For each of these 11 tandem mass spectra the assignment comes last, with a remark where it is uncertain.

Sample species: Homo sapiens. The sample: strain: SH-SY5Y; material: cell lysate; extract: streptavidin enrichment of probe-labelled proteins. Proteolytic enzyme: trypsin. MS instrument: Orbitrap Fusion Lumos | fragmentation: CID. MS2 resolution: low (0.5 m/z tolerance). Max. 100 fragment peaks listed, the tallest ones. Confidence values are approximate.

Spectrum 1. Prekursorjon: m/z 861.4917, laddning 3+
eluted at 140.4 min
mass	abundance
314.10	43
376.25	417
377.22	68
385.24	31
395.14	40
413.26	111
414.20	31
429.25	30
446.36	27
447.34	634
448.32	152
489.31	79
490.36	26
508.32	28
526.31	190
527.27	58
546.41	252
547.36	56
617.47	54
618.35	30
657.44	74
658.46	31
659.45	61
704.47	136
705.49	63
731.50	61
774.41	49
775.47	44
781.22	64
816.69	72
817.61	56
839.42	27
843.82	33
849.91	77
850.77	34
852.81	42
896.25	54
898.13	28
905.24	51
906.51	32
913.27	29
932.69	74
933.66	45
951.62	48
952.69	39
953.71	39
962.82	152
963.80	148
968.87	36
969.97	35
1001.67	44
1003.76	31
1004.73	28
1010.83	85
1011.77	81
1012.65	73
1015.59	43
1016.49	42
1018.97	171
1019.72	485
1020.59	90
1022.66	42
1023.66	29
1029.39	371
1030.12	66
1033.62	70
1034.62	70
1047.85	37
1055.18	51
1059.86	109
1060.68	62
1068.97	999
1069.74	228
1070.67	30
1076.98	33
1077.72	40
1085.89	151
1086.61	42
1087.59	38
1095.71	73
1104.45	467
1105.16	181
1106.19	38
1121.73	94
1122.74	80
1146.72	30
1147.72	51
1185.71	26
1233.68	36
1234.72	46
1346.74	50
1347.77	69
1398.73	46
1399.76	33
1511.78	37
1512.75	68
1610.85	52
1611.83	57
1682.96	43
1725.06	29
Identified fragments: y1 = 376.25, y1 isotope = 377.22, b4 = 413.26, b4 isotope = 414.20, y2 = 447.34, y2 isotope = 448.32, b5 = 526.31, b5 isotope = 527.27, y3 = 546.41, y3 isotope = 547.36, y4 = 659.45, y12^2 = 731.50, b9 = 951.62, b19^2 = 962.82, b20^2 = 1018.97, b10 = 1022.66, b10 isotope = 1023.66, y18^2 = 1029.39, b21-H2O^2 = 1059.86, b21^2 = 1068.97, y8 = 1077.72, y19^2 = 1085.89, b22^2 = 1104.45, b11 = 1121.73, b11 isotope = 1122.74, y11 = 1347.77
Possible sequences:
- SLLVIPNTLAVNAAQDSTDLVAK[+229.1629] (almost certain)
PTMs: a TMT 6/10/11-plex tag on K23 | Backbone bonds with an ion: 11 of 22 | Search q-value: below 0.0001 | From protein: T-complex protein 1 subunit alpha (TCP1, P17987) | Residues whose order the peaks leave open: S1-V4, P6-L9, A13-Q15, D16-D19

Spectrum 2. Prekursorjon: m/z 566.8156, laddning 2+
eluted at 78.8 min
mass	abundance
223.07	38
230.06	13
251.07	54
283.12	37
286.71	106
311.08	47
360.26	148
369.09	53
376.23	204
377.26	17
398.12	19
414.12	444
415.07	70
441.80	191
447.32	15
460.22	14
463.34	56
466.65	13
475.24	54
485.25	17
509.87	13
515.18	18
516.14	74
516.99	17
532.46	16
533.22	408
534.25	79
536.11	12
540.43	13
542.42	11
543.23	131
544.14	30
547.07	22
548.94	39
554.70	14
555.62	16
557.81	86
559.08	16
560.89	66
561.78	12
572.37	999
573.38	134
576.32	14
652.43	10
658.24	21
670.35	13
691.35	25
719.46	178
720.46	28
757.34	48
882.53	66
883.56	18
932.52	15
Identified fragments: a2 = 223.07, b2 = 251.07, y4^2 = 360.26, y1 = 376.23, y1 isotope = 377.26, b3 = 414.12, b3 isotope = 415.07, y5^2 = 441.80, y2 = 475.24, a4 = 533.22, b4-H2O = 543.23, b4-H2O isotope = 544.14, parent-H2O^2 = 557.81, y3 = 572.37, y3 isotope = 573.38, b5 = 658.24, y4 = 719.46, y4 isotope = 720.46, b6 = 757.34, y5 = 882.53, y5 isotope = 883.56
Possible sequences:
- SYYFPVK[+229.1629] (almost certain)
PTMs: a TMT 6/10/11-plex tag on K7 | Backbone bonds with an ion: 5 of 6 | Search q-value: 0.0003 | From protein: Splicing factor 3B subunit 3 (SF3B3, Q15393) | Residues whose order the peaks leave open: S1-Y2

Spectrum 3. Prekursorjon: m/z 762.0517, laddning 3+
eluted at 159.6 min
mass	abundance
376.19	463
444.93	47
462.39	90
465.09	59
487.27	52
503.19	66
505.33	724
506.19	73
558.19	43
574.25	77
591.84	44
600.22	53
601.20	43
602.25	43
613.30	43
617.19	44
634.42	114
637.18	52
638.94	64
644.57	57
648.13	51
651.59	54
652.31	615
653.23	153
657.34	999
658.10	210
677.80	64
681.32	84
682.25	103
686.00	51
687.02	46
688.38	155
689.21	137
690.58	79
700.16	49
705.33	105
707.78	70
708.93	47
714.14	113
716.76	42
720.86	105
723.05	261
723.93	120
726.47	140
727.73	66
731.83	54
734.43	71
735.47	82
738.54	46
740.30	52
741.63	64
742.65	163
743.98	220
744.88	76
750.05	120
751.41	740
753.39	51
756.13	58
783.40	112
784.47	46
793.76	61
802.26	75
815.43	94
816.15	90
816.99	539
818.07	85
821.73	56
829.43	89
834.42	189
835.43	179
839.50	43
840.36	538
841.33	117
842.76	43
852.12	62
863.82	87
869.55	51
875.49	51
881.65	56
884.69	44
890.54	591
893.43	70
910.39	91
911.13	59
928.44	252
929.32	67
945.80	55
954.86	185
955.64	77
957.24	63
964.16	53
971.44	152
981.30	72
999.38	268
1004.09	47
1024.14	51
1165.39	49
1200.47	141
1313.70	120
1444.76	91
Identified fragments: y1 = 376.19, y2-H2O = 487.27, y2 = 505.33, y2 isotope = 506.19, y9-H2O^2 or y3-H2O = 634.42, y3 = 652.31, y3 isotope = 653.23, b13^2 = 657.34, b14^2 = 723.05, y11-H2O^2 = 726.47, y11^2 = 735.47, b15^2 = 751.41, y4 = 783.40, y4 isotope = 784.47, b8 = 815.43, b16^2 = 816.99, y5 = 840.36, y5 isotope = 841.33, b17^2 = 890.54, b9-H2O = 910.39, b9 = 928.44, b9 isotope = 929.32, b18^2 = 954.86, y6 = 971.44, b10 = 999.38, b12 = 1200.47, b13 = 1313.70, b14 = 1444.76
Possible sequences:
- VPSTETEALASNLMGMFEK[+229.1629] (almost certain)
PTMs: a TMT 6/10/11-plex tag on K19 | Backbone bonds with an ion: 10 of 18 | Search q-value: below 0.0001 | From protein: Rab GDP dissociation inhibitor alpha (GDI1, P31150) | Residues whose order the peaks leave open: V1-A8, S11-N12

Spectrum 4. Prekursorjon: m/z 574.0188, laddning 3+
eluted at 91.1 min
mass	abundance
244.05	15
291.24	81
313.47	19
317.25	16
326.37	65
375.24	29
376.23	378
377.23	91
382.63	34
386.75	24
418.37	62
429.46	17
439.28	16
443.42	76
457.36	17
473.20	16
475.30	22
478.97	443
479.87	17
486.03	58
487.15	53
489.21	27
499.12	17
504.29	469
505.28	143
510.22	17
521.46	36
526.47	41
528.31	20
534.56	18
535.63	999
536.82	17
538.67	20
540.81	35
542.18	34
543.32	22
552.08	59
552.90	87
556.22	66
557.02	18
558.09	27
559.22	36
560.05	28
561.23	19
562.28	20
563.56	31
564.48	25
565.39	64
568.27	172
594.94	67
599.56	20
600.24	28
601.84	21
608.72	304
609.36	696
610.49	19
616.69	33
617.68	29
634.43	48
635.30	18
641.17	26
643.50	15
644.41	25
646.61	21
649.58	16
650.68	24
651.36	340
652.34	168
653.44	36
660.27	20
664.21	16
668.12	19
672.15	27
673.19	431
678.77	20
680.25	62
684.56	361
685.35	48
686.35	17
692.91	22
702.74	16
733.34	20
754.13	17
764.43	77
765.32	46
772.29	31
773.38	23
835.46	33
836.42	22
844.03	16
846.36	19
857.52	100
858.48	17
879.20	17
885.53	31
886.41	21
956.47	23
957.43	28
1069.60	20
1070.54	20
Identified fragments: y1 = 376.23, y1 isotope = 377.23, y5^2 = 418.37, b7^2 = 478.97, y2 = 504.29, y2 isotope = 505.28, b8^2 = 535.63, parent-H2O^3 = 568.27, b9^2 = 609.36, y3 = 651.36, y3 isotope = 652.34, b10^2 = 673.19, y4 = 764.43, y4 isotope = 765.32, b5 = 772.29, y5 = 835.46, y5 isotope = 836.42, a6 = 857.52, b6 = 885.53, b6 isotope = 886.41, b7 = 956.47, b8 = 1069.60
Possible sequences:
- K[+229.1629]VDEAIALFQK[+229.1629] (highly likely)
PTMs: a TMT 6/10/11-plex tag on K1 and a TMT 6/10/11-plex tag on K11 | Backbone bonds with an ion: 6 of 10 | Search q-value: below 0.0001 | From protein: Valine--tRNA ligase (VARS1, P26640) | Residues whose order the peaks leave open: K1-A5

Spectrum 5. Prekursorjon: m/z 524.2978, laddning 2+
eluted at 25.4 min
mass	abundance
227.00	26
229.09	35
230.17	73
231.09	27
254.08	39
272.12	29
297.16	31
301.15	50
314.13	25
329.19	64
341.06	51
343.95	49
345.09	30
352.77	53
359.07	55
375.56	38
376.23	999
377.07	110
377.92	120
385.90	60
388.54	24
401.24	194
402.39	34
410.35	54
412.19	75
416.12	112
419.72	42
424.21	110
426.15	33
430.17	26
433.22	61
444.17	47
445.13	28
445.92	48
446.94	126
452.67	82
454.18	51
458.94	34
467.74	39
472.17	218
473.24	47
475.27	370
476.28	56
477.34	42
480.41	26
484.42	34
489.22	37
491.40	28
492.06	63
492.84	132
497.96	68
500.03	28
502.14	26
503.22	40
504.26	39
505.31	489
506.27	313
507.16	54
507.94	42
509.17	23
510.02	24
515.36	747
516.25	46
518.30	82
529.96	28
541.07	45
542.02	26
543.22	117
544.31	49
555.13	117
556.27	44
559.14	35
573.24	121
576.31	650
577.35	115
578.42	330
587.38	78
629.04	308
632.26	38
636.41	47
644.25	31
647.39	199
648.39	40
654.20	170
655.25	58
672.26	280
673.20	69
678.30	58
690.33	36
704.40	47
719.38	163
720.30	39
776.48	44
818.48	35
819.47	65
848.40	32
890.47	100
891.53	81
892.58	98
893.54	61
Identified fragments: b3-H2O = 254.08, b3 = 272.12, y1 = 376.23, y1 isotope = 377.07, b4 = 401.24, b4 isotope = 402.39, y6^2 = 424.21, b5-H2O = 454.18, b5 = 472.17, b5 isotope = 473.24, y2 = 505.31, parent-H2O^2 = 515.36, b6 = 543.22, b6 isotope = 544.31, y3 = 576.31, y3 isotope = 577.35, y4 = 647.39, y4 isotope = 648.39, b7-H2O = 654.20, b7-H2O isotope = 655.25, b7 = 672.26, b7 isotope = 673.20, y5 = 776.48
Possible sequences:
- LSAEAAEK[+229.1629] (almost certain)
PTMs: a TMT 6/10/11-plex tag on K8 | Backbone bonds with an ion: 6 of 7 | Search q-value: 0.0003 | From protein: DNA replication licensing factor MCM5 (MCM5, P33992) | Residues whose order the peaks leave open: L1-S2

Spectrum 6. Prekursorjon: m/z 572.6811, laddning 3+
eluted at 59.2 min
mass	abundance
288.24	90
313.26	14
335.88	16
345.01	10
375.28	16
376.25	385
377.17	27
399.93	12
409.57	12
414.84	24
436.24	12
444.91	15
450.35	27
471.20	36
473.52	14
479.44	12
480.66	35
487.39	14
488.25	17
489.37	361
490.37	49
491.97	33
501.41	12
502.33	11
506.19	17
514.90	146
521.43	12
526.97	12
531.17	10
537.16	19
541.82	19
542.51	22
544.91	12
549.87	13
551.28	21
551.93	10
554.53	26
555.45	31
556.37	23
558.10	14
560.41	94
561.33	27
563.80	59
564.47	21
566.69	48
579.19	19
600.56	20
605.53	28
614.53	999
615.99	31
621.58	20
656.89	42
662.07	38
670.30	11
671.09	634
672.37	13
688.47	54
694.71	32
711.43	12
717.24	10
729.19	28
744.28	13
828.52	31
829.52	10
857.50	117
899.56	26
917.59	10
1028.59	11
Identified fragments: y1 = 376.25, y1 isotope = 377.17, b5^2 = 414.84, b6^2 = 450.35, y2 = 489.37, y2 isotope = 490.37, b7^2 = 514.90, y3 = 560.41, y3 isotope = 561.33, b9^2 = 614.53, b10^2 = 671.09, y4 = 688.47, b5 = 828.52, b5 isotope = 829.52, b6 = 899.56
Possible sequences:
- K[+229.1629]EELVAEQAIK[+229.1629] (more likely than not)
- K[+229.1629]EELVAEQALK[+229.1629] (less likely)

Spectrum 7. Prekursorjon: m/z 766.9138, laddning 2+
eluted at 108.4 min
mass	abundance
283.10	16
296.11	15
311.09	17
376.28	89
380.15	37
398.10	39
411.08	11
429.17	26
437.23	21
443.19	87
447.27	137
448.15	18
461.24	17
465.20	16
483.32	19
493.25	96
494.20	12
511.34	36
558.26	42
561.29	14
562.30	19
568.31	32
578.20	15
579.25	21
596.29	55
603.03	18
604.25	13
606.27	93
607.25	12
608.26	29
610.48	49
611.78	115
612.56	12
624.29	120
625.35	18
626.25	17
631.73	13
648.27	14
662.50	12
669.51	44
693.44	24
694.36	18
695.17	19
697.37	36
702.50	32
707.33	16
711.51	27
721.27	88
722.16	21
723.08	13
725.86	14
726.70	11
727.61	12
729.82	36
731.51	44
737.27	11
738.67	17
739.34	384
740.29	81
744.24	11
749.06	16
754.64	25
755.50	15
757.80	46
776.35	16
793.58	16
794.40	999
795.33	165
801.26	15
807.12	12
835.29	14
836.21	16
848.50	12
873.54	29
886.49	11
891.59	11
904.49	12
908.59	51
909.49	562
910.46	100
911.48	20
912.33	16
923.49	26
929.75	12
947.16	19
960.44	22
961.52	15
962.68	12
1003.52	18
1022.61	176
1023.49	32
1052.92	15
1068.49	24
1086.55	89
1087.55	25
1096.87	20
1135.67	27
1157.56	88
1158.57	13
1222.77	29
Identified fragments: y1 = 376.28, b3-H2O = 380.15, b3 = 398.10, y2 = 447.27, y2 isotope = 448.15, b4-H2O = 493.25, b4-H2O isotope = 494.20, b4 = 511.34, y8^2 = 568.31, b5-H2O = 606.27, b5-H2O isotope = 607.25, y3 = 610.48, y9^2 = 611.78, b5 = 624.29, b5 isotope = 625.35, y10^2 = 693.44, y4 = 697.37, b6-H2O = 721.27, b6-H2O isotope = 722.16, b6 = 739.34, b6 isotope = 740.29, y5 = 794.40, y5 isotope = 795.33, y6 = 909.49, y6 isotope = 910.46, b8 = 923.49, y7 = 1022.61, y7 isotope = 1023.49, b9-H2O = 1068.49, b9 = 1086.55, b9 isotope = 1087.55, y8 = 1135.67, b10 = 1157.56, b10 isotope = 1158.57, y9 = 1222.77
Possible sequences:
- FYSLLDPSYAK[+229.1629] (almost certain)
PTMs: a TMT 6/10/11-plex tag on K11 | Backbone bonds with an ion: 10 of 10 | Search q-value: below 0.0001 | From protein: Dolichyl-diphosphooligosaccharide--protein glycosyltransferase subunit STT3A (STT3A, P46977) | Residues whose order the peaks leave open: none

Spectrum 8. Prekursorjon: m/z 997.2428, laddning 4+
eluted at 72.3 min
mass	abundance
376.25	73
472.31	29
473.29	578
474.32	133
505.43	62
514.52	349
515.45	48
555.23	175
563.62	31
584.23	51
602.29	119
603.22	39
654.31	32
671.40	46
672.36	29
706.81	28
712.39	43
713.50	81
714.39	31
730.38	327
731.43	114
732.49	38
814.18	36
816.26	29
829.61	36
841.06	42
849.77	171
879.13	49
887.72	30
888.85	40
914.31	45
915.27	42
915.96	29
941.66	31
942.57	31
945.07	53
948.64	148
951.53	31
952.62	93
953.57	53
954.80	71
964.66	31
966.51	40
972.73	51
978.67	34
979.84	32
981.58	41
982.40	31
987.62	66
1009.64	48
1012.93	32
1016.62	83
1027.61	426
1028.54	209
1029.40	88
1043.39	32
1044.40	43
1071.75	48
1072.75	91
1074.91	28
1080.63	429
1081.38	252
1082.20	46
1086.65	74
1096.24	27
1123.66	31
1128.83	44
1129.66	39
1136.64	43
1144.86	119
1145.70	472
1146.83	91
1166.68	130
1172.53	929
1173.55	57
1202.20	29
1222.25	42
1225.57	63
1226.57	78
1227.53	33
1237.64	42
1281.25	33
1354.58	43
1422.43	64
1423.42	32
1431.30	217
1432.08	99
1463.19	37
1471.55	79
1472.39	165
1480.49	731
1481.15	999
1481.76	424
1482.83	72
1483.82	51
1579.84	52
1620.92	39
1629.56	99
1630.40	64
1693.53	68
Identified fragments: y1 = 376.25, y2 = 473.29, y2 isotope = 474.32, y7^2 = 514.52, y3 = 602.29, y3 isotope = 603.22, y4-H2O = 712.39, y4-NH3 = 713.50, y4-NH3 isotope = 714.39, y4 = 730.38, y4 isotope = 731.43, y5 = 829.61, y15^2 = 849.77, b14^2 = 952.62, b15^2 = 1016.62, y7 = 1027.61, y7 isotope = 1028.54, b16^2 = 1080.63, b17^2 = 1144.86, y9 = 1225.57, b25^2 = 1480.49
Possible sequences:
- SENENQEQIEESK[+229.1629]EQQEPSSGGSVVPTVQEPK[+229.1629] (almost certain)
PTMs: a TMT 6/10/11-plex tag on K13 and a TMT 6/10/11-plex tag on K32 | Backbone bonds with an ion: 11 of 31 | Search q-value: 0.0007 | From protein: Protein disulfide-isomerase TMX3 (TMX3, Q96JJ7) | Residues whose order the peaks leave open: S1-E14, P18-S23, P26-T27

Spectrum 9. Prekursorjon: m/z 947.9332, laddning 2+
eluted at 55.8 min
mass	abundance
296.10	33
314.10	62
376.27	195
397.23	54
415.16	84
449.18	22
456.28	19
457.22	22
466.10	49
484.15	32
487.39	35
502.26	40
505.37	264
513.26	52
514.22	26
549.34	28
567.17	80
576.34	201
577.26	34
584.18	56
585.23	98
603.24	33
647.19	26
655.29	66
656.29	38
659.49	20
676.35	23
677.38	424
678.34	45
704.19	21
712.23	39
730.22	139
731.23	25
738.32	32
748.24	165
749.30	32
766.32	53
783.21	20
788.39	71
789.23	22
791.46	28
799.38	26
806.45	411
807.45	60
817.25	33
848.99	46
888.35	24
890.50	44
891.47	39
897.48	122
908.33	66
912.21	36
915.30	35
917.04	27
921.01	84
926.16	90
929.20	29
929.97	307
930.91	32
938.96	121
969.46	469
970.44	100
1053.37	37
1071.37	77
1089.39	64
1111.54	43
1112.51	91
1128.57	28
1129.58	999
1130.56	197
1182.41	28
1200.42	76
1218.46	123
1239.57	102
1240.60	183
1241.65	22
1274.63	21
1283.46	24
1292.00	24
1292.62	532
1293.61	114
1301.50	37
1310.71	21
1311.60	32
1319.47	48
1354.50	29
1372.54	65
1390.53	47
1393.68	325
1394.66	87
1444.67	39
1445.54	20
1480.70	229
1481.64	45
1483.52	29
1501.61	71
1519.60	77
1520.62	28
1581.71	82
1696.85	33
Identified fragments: b3-H2O = 296.10, b3 = 314.10, y1 = 376.27, b4-H2O = 397.23, b4 = 415.16, b5-H2O = 484.15, y2-H2O = 487.39, b5 = 502.26, y2 = 505.37, y3 = 576.34, y3 isotope = 577.26, b6-H2O = 585.23, b6 = 603.24, y4-H2O = 659.49, y4 = 677.38, y4 isotope = 678.34, a7 = 738.32, b7-H2O = 748.24, b7-H2O isotope = 749.30, b7 = 766.32, y5-H2O = 788.39, y5-H2O isotope = 789.23, y11^2 = 791.46, y5 = 806.45, y5 isotope = 807.45, y12^2 = 848.99, y13^2 = 897.48, b8-H2O = 908.33, parent-H2O^2 = 938.96, y6 = 969.46, y6 isotope = 970.44, b9-H2O = 1071.37, b9 = 1089.39, y7-H2O = 1111.54, y7-NH3 = 1112.51, y7 = 1129.58, y7 isotope = 1130.56, b10-H2O = 1200.42, b10 = 1218.46, y8-H2O = 1274.63, y8 = 1292.62, y8 isotope = 1293.61, b11-H2O = 1301.50, b11 = 1319.47, b12-H2O = 1372.54, b12 = 1390.53, y9 = 1393.68, y9 isotope = 1394.66, y10 = 1480.70, y10 isotope = 1481.64, b13-H2O = 1501.61, b13 = 1519.60, b13 isotope = 1520.62, y11 = 1581.71, y12 = 1696.85
Possible sequences:
- TPDTSTYC[+57.0215]YETAEK[+229.1629] (almost certain)
PTMs: carbamidomethylation on C8 and a TMT 6/10/11-plex tag on K14 | Backbone bonds with an ion: 13 of 13 | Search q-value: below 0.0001 | From protein: Microtubule-associated protein 1B (MAP1B, P46821) | Residues whose order the peaks leave open: none

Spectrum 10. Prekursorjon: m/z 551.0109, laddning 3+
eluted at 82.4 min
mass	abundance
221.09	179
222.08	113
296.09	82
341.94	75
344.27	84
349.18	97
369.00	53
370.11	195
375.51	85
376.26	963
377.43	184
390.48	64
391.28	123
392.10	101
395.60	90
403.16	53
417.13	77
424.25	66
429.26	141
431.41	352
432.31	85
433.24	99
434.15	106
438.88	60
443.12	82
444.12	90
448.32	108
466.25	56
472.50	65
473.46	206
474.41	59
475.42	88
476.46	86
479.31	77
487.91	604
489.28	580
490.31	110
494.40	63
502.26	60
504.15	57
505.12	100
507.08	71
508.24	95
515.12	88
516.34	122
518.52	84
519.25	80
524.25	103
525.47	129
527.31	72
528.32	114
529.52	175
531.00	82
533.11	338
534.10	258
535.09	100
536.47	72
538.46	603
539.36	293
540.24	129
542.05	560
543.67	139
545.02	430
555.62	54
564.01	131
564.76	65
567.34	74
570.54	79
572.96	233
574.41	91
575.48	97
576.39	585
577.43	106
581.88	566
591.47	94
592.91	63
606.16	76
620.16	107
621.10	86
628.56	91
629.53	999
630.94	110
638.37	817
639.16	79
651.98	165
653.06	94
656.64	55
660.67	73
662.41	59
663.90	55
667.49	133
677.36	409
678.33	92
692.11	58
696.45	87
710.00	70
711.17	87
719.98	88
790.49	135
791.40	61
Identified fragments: y1 = 376.26, y1 isotope = 377.43, b5^2 = 431.41, b6^2 = 487.91, y2 = 489.28, y2 isotope = 490.31, b7^2 = 538.46, parent-H2O^3 = 545.02, y3 = 576.39, y3 isotope = 577.43, b8^2 = 581.88, b9-H2O^2 = 629.53, b9^2 = 638.37, y4 = 677.36, y4 isotope = 678.33, y5 = 790.49, y5 isotope = 791.40
Possible sequences:
- QK[+229.1629]EFVITSLK[+229.1629] (highly likely)
- K[+229.1629]QEFVITSLK[+229.1629] (less likely)
PTMs: a TMT 6/10/11-plex tag on K2 and a TMT 6/10/11-plex tag on K10 | Backbone bonds with an ion: 5 of 9 | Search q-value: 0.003 | From protein: Endoplasmic reticulum transmembrane helix translocase (ATP13A1, Q9HD20) | Residues whose order the peaks leave open: Q1-V5

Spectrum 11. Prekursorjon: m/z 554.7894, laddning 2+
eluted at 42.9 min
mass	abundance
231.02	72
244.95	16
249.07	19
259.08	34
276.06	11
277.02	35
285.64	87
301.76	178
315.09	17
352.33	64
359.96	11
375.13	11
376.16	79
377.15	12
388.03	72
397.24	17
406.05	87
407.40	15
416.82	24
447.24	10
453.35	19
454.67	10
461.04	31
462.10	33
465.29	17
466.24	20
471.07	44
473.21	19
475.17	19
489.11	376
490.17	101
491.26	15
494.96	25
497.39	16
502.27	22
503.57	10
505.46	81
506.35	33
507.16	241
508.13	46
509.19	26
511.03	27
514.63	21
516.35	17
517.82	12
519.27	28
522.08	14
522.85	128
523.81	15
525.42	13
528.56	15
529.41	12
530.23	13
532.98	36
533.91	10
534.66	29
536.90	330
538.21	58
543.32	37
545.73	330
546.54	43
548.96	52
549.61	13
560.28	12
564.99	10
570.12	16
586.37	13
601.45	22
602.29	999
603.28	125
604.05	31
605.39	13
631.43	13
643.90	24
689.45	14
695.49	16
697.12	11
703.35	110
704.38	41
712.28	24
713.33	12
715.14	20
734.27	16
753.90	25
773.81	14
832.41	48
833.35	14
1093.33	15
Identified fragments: b2-H2O = 259.08, b2 = 277.02, y4^2 = 352.33, y1 = 376.16, y1 isotope = 377.15, b3-H2O = 388.03, b3 = 406.05, y5^2 = 416.82, b4-H2O = 489.11, b4-H2O isotope = 490.17, b4 = 507.16, b4 isotope = 508.13, parent-H2O^2 = 545.73, y3 = 602.29, y3 isotope = 603.28, y4 = 703.35, y4 isotope = 704.38, y5 = 832.41, y5 isotope = 833.35
Possible sequences:
- EFETPEK[+229.1629] (almost certain)
PTMs: a TMT 6/10/11-plex tag on K7 | Backbone bonds with an ion: 4 of 6 | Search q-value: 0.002 | From protein: Nucleolar protein 58 (NOP58, Q9Y2X3) | Residues whose order the peaks leave open: E1-F2, P5-E6